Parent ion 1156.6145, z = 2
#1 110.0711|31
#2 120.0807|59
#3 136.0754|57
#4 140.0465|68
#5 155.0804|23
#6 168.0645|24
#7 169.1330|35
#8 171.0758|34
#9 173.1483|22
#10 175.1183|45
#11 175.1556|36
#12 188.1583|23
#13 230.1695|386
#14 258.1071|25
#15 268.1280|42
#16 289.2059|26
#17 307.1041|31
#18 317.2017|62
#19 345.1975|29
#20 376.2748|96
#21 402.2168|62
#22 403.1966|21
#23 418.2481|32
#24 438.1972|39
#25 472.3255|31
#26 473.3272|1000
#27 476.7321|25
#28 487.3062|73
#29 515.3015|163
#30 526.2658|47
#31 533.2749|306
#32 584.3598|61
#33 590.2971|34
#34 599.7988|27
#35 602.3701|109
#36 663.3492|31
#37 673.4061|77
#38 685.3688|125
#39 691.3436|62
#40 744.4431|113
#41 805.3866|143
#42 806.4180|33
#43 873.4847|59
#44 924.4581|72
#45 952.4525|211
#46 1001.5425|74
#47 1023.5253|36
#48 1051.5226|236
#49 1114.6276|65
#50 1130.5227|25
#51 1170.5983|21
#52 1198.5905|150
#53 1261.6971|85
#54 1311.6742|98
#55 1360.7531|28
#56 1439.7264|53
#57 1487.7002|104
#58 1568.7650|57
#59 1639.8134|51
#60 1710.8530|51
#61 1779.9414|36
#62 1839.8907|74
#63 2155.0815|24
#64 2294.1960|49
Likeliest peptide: (tmt)-STDGTNFVFLQEAAEPK(tmt) (99%)
Modified residues: a TMT 6/10/11-plex tag on the N-terminus and a TMT 6/10/11-plex tag on K17
Molecular formula: C98[13C]8H164N22[15N]2O33
Calculated mass: 2311.2102 Da
Explained intensity: 75%
Cleavages seen: 16 of 16
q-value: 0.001
Protein: Uncharacterized protein (NEMVEDRAFT_v1g209643, A7SBC1)
Interpreted peaks:
  120.0807 Imm-F
  230.1695 intact tag
  258.1071 internal QE
  289.2059 a1
  317.2017 b1
  376.2748 y1
  418.2481 b2
  473.3272 y2
  533.2749 b3
  584.3598 y3-H2O
  590.2971 b4
  602.3701 y3
  663.3492 a5
  673.4061 y4
  691.3436 b5
  744.4431 y5
  805.3866 b6
  873.4847 y6
  924.4581 a7
  952.4525 b7
  1001.5425 y7
  1023.5253 a8
  1051.5226 b8
  1114.6276 y8
  1170.5983 a9
  1198.5905 b9
  1261.6971 y9
  1311.6742 b10
  1360.7531 y10
  1439.7264 b11
  1568.7650 b12
  1639.8134 b13
  1710.8530 b14
  1779.9414 y14
  1839.8907 b15

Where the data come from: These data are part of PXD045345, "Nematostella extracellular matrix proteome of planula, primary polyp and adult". The sample was prepared from Nematostella vectensis. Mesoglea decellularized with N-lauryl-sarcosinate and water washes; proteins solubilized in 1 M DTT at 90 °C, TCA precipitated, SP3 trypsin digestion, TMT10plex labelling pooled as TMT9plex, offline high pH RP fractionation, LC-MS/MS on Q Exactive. Recorded for this sample: material: decellularized mesoglea (extracellular matrix). Cleaved with trypsin. Instrument | Q Exactive.